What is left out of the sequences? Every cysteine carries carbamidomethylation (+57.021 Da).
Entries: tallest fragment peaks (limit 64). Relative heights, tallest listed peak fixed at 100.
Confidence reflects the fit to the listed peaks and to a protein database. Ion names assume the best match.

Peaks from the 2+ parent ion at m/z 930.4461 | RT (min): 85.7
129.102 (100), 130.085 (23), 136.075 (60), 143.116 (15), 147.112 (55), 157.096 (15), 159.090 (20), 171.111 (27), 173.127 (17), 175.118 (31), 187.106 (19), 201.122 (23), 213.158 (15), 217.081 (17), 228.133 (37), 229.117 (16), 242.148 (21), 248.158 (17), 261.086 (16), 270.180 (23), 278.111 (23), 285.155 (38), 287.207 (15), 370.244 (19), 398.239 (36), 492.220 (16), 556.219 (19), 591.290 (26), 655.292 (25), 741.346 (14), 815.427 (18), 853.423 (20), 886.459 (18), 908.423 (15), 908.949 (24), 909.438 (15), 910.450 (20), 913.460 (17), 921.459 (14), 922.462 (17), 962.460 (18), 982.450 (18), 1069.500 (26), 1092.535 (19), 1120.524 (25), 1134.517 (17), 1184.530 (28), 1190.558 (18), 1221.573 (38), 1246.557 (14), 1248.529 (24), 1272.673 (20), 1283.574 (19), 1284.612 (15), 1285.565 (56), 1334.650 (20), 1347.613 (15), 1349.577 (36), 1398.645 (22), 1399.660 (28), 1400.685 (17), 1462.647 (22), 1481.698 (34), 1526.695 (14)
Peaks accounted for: {"imm. Y": 136.075, "y11-CH4SO": 1285.565, "internal GVQ": 285.155, "b4": 398.239, "y11": 1349.577, "y1": 175.118, "b2": 171.111, "y5-CH4SO": 591.290, "y9-CH4SO": 1069.500, "y5": 655.292, "y10": 1248.529, "b3": 270.180, "y12-CH4SO": 1398.645, "y12": 1462.647, "y7-CH4SO": 853.423, "a4": 370.244, "y4": 556.219, "y4-CH4SO": 492.220, "a2": 143.116}
Hits:
- IGVQLTDSEYVVM(ox)SM(ox)R - leaning
- LGVQLTDSEYVVM(ox)SM(ox)R - doubtful
Mass alone cannot separate the I and L versions.

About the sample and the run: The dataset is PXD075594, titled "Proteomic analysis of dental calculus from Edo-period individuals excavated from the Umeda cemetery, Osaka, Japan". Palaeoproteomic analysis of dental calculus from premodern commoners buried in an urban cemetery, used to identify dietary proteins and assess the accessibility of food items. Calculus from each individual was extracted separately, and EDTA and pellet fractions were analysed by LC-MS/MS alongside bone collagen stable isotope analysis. Sample details: organism: Homo sapiens; material: dental calculus (archaeological). The proteins were cleaved with trypsin. Recorded with HCD fragmentation (instrument: Q Exactive Plus).